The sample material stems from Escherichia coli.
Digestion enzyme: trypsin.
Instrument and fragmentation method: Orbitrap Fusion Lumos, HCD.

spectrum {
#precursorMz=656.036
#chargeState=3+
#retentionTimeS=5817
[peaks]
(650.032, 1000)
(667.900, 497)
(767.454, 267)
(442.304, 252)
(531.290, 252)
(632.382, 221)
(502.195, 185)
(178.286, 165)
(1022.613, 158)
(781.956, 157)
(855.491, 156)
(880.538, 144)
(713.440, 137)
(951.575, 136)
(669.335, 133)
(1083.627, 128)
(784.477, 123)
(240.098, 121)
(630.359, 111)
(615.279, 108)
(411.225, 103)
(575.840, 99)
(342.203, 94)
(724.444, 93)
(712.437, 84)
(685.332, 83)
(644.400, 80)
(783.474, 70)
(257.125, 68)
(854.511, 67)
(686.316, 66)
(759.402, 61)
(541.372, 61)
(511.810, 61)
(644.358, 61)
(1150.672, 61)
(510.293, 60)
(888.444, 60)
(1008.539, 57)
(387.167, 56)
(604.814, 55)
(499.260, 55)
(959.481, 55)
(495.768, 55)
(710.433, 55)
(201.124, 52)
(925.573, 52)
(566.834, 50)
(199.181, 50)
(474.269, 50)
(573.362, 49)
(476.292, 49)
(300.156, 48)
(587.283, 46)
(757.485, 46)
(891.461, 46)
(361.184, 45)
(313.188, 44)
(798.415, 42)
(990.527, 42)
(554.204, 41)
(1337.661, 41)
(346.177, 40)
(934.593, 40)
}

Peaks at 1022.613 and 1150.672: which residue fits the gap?
Taking the difference yields 128.059, in agreement with glutamine (Q), residue mass 128.059.

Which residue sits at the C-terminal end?
Arginine [R].

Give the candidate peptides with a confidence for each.
QQFDIAIQAAIGTHIIAR - 0.99

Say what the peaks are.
{"b2-NH3": 240.10, "b2": 257.13, "DIA internal": 300.16, "AIQ internal": 313.19, "b3-NH3": 387.17, "y9^2": 476.29, "b4-NH3": 502.20, "y10^2": 511.81, "y11-H2O^2": 566.83, "y11^2": 575.84, "b5-NH3": 615.28, "y12^2": 632.38, "prec-H2O^3": 650.03, "y13^2": 667.90, "b6-H2O": 685.33, "b6-NH3": 686.32, "y6": 710.43, "y14^2": 724.44, "y7": 767.45, "y15^2": 781.96, "b7-H2O": 798.42, "y16^2": 855.49, "y8": 880.54, "y9": 951.58, "y10": 1022.61, "y11": 1150.67}